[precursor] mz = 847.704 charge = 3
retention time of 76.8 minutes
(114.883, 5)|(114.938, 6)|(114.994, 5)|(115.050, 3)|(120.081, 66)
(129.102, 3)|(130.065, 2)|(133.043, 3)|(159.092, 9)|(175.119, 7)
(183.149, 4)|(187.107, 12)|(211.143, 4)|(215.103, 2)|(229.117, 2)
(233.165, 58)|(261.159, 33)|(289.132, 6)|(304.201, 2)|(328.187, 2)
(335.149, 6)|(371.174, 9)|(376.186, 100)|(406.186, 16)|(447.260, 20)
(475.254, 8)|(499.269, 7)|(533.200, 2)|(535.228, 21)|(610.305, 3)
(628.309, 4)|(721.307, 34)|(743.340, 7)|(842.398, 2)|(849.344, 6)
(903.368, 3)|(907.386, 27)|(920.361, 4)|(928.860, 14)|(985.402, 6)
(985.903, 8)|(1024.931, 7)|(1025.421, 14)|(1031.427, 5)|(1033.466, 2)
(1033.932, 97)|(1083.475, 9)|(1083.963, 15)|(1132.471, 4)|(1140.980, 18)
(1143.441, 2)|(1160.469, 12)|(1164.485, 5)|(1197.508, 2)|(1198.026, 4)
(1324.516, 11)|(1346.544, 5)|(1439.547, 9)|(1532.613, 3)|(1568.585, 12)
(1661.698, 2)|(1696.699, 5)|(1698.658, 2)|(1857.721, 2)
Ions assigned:
- y1, 175.119
- y2, 335.149
- y3, 406.186
- y4, 535.228
- y5, 721.307
- y6, 907.386
- y8, 1164.485
- y9, 1324.516
- y10, 1439.547
- y11, 1568.585
- y13++, 928.860
- y14++, 985.402
- y15++, 1033.932
- y17++, 1140.980
- y18++, 1197.508
- b2, 261.159
- b3, 376.186
- b4, 475.254
- y15-H2O++, 1024.931
- y15-NH3++, 1025.421
- y17-NH3++, 1132.471
- a2, 233.165
- a4, 447.260
- PL-CO internal, 183.149
- DV-CO internal, 187.107
- PL internal, 211.143
- DV internal, 215.103
- LD internal, 229.117
- C[+57.0215]K internal, 289.132
- LDV internal, 328.187
- PLC[+57.0215] internal, 371.174
- PLC[+57.0215]K internal, 499.269
- C[+57.0215]KED internal, 533.200
- PLC[+57.0215]KE internal, 628.309
- PLC[+57.0215]KED internal, 743.340
- immonium F, 120.081
- immonium C(cam), 133.043
- immonium W, 159.092
- y14++ isotope, 985.903
Proposed peptide: FLDVPLC[+57.0215]KEDC[+57.0215]QEWWEAC[+57.0215]R, high, 99%
Mods: carbamidomethylation on C7, carbamidomethylation on C11 and carbamidomethylation on C18
Elemental formula: C111H161N29O34S3
Bond coverage: 16 of 18
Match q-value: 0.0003
Stretches of unproven order: C7-K8, Q12-E13

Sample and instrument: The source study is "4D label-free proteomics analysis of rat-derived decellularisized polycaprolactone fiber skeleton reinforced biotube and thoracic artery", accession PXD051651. Sampled organism(s): Rattus norvegicus. Recorded for this sample: material: decellularized polycaprolactone fiber reinforced biotube. Digestion of the proteins employed trypsin. The peptide ions were fragmented by HCD; the mass spectrometer was Orbitrap Fusion.